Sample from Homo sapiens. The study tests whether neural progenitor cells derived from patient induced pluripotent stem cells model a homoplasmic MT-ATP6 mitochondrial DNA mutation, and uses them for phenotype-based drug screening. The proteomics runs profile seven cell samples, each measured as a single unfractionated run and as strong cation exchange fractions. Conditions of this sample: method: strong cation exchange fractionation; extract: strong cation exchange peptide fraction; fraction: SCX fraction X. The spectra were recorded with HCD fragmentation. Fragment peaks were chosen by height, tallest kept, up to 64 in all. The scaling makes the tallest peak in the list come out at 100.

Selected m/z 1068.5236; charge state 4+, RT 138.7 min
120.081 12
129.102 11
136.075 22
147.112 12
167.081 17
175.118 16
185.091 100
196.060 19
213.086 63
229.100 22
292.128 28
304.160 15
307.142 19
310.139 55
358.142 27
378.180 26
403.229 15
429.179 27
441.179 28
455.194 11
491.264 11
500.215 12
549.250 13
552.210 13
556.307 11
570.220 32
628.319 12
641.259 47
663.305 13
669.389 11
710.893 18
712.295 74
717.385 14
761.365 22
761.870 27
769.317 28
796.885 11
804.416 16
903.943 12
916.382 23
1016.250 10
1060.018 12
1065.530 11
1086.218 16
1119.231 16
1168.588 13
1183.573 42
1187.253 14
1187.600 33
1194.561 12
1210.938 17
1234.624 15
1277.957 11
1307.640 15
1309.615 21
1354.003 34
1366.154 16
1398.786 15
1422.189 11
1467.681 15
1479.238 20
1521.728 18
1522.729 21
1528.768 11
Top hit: DPPMEAAGFTAQVIILNHPGQISAGYAPVLDC(cam)HTAHIAC(cam)K
P(correct): 90%
Other possibilities: none close
Modifications: carbamidomethylation on C32 and carbamidomethylation on C39
Elemental formula: C188H292N52O56S3
Calculated monoisotopic mass: 4270.0762 Da
Intensity explained: 67%
Cleavages seen: 18 of 39
From protein: Elongation factor 1-alpha 1 (EEF1A1, P68104)
Position in protein: 332-371
Taxon: Homo sapiens
Peak labels: 120.081 Imm-F, 129.102 y(1)-H2O, 136.075 Imm-Y, 147.112 y(1), 185.091 a(2), 213.086 b(2), 229.100 int. PM, 292.128 b(3)-H2O, 307.142 y(2), 310.139 b(3), 358.142 int. PME, 378.180 y(3), 429.179 int. PMEA, 441.179 b(4), 455.194 int. PPME, 491.264 y(4), 500.215 int. PMEAA, 549.250 y(9)²⁺, 552.210 b(5)-H2O, 570.220 b(5), 628.319 y(5), 641.259 b(6), 663.305 y(11)²⁺, 712.295 b(7), 761.365 y(13)²⁺, 761.870 y(13)²⁺ 13C, 769.317 b(8), 796.885 y(14)²⁺, 916.382 b(9), 1119.231 y(31)³⁺, 1183.573 y(22)²⁺, 1210.938 y(34)³⁺, 1234.624 y(35)³⁺, 1521.728 y(13), 1522.729 y(13) 13C